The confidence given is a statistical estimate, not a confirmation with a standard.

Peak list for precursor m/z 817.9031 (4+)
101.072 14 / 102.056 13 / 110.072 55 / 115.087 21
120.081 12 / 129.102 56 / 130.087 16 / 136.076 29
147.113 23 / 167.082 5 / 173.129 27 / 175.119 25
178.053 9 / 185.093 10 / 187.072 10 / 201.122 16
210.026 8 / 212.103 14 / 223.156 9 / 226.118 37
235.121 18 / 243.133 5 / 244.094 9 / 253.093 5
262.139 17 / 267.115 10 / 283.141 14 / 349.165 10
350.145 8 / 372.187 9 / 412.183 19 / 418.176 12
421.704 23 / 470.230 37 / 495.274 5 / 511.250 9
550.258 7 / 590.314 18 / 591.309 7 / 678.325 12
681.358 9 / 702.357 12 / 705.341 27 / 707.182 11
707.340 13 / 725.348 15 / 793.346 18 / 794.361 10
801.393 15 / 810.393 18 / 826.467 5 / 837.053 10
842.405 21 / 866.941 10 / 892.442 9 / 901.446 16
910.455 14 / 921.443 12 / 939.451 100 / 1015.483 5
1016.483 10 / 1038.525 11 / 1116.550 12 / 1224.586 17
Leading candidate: LSPNHKVLHYGDLEESPQGEVPHDSLQDK
Confidence: 90%
Modified residues: none | Precursor mass error: +1.1 ppm | Intensity explained: 75% | Cleavages seen: 12 of 28 | Species: Homo sapiens | Residues the ladder does not order: L1-S2, P3-D12, L13-E15, P17-Q18, G19-E20, S25-Q27
Peaks accounted for: 939.451: y8+; 129.102: y1-H2O+; 110.072: immonium H; 226.118: int. PQ; 470.230: y8++; 136.076: immonium Y; 705.341: y6+; 173.129: a2+; 147.113: y1+; 421.704: y7++; 842.405: y7+; 412.183: int. PQGE; 235.121: int. PH; 590.314: y5+; 1224.586: y11+; 262.139: y2+; 901.446: b16-H2O++; 130.087: y1-NH3+; 201.122: b2+; 725.348: y13++; 212.103: int. PN; 283.141: int. PQG; 910.455: b16++; 101.072: immonium Q; 102.056: immonium E; 921.443: y8-H2O+; 678.325: int. PHDSLQ; 1038.525: y9+; 866.941: b15++; 185.093: int. SP; 187.072: int. GE; 349.165: int. PNH; 681.358: b12++; 511.250: y9-NH3++; 244.094: int. QD; 372.187: y3-H2O+; 350.145: int. PHD; 550.258: int. PHDSL; 167.082: int. SP-H2O; 243.133: int. LE; 253.093: int. HD

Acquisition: Material from Homo sapiens was analysed. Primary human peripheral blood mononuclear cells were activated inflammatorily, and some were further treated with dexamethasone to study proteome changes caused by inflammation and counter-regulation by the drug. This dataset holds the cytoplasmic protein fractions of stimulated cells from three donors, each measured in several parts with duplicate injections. The sample: material: peripheral blood mononuclear cells; treatment: inflammatory stimulation; extract: cytoplasmic protein fraction; method: Q Exactive, shotgun LC-MS/MS. The digest was prepared with trypsin. Fragmentation | HCD.